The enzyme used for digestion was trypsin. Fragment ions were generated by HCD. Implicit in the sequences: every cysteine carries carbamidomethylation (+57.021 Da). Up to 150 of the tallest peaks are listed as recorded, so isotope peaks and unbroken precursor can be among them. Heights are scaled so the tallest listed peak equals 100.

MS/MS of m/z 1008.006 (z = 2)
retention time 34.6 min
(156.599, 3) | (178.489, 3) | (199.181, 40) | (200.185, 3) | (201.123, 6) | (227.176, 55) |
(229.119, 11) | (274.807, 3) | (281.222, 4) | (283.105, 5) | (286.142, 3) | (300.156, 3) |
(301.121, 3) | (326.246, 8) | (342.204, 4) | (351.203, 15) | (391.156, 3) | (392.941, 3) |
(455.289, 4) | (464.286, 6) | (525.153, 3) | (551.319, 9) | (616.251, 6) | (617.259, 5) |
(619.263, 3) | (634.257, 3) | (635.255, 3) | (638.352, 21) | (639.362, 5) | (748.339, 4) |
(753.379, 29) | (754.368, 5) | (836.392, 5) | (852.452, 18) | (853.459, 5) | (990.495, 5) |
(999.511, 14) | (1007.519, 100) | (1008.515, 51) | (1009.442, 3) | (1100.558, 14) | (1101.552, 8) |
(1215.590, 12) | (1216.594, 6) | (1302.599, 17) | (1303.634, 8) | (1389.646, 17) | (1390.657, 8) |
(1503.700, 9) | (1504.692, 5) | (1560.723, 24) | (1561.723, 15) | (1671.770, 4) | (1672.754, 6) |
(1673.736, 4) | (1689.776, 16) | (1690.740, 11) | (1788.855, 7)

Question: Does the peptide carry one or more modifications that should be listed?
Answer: The answer is no.

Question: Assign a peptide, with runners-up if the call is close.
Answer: LLVEGNSSDTFVDSSIGFK
Assignment confidence: confident

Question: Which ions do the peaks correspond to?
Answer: 351.20 [y3], 464.29 [y4], 551.32 [y5], 638.35 [y6], 753.38 [y7], 852.45 [y8], 999.51 [y9], 1100.56 [y10], 1215.59 [y11], 1302.60 [y12], 1389.65 [y13], 1503.70 [y14], 1560.72 [y15], 1689.78 [y16], 1788.86 [y17], 227.18 [b2], 326.25 [b3], 455.29 [b4], 1671.77 [y16-H2O], 1672.75 [y16-NH3], 836.39 [y16-H2O++], 199.18 [a2], 201.12 [int SI], 229.12 [int VE], 286.14 [int VEG], 342.20 [int LVE], 200.19 [a2 iso1], 853.46 [y8 iso1], 1101.55 [y10 iso1], 1216.59 [y11 iso1], 1390.66 [y13 iso1], 1504.69 [y14 iso1], 1561.72 [y15 iso1]

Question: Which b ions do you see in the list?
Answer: b2, b3 and b4.

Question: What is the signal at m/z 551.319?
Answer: The identity of the m/z 551.319 peak is y5: the last 5 residues (SIGFK), charge 1+.

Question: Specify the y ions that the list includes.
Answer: y3, y4, y5, y6, y7, y8, y9, y10, y11, y12, y13, y14, y15, y16 and y17.

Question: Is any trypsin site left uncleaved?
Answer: No, none.